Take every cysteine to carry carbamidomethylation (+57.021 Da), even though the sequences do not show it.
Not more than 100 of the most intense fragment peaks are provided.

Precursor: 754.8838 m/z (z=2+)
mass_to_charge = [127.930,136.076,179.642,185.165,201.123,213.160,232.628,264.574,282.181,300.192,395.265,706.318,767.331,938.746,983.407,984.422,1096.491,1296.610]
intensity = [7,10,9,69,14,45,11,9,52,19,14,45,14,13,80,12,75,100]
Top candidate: IVSILSEW[Dioxidation]SSNNK
Match confidence: very weak, 35%
Fragment ions: 185.165 [a(2)]; 201.123 [int SI]; 213.160 [b(2)]; 282.181 [b(3)-H2O]; 300.192 [b(3)]; 395.265 [b(4)-H2O]; 767.331 [y(6)]; 983.407 [y(8)]; 1096.491 [y(9)]; 1296.610 [y(11)]

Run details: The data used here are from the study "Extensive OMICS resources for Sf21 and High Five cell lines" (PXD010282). Organisms in this study: Spodoptera frugiperda and Trichoplusia ni. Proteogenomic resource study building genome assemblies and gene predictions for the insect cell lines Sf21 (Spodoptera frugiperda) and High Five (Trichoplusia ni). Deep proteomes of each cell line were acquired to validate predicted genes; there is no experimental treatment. Recorded for this sample: strain: High Five; material: cells; extract: tryptic peptides, high pH reversed-phase prefractionated; method: MaxQuant Andromeda peak list, HCD FTMS. Digestion enzyme: trypsin. Charge deconvolution was applied to those fragments whose charge was readable.